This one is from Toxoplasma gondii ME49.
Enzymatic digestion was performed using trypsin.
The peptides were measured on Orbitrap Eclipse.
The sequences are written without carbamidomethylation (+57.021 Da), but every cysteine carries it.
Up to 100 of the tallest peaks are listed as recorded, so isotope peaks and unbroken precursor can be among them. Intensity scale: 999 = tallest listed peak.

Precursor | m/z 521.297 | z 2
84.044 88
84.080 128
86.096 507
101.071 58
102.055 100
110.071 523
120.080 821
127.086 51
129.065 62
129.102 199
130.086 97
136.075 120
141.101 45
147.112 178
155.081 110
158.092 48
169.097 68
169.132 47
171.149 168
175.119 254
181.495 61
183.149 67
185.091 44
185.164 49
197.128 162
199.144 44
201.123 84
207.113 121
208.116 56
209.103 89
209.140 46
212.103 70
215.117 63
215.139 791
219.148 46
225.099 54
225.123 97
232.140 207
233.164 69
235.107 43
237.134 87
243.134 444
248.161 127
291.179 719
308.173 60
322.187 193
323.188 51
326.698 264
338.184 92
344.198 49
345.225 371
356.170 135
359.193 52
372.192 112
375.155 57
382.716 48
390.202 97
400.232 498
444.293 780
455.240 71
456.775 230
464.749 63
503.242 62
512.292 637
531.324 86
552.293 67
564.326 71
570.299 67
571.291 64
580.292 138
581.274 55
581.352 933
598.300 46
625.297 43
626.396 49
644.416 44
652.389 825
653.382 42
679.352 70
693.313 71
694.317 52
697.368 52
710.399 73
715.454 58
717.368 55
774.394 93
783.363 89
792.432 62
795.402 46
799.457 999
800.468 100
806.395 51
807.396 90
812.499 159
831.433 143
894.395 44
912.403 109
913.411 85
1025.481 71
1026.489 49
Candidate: ELFAHVIGR, probability 0.99
Theoretical neutral mass: 1040.5767 Da | Share of listed intensity explained: 69% | Bond coverage: 8 of 8 | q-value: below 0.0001 | Protein match: Transmembrane protein (TGME49_204340, S8F2P8) | Location: 745-753 | Order not shown by the fragments: none
Explained peaks:
ion	m/z
imm. E-H2O	84.044
imm. L/I	86.096
a1	102.055
imm. H	110.071
imm. F	120.080
y1-NH3	158.092
y1	175.119
int AH	209.103
int HV-CO	209.140
y2-NH3	215.117
a2	215.139
b2-H2O	225.123
y2	232.140
int HV	237.134
b2	243.134
y5^2	291.179
int AHV	308.173
y6^2	326.698
y3	345.225
int FAH	356.170
b3-H2O	372.192
b3	390.202
y7^2	400.232
y4	444.293
int FAHV	455.240
y8^2	456.775
p-H2O^2	512.292
y5-NH3	564.326
b5-H2O	580.292
y5	581.352
b5	598.300
y6	652.389
b6-H2O	679.352
b6	697.368
y7	799.457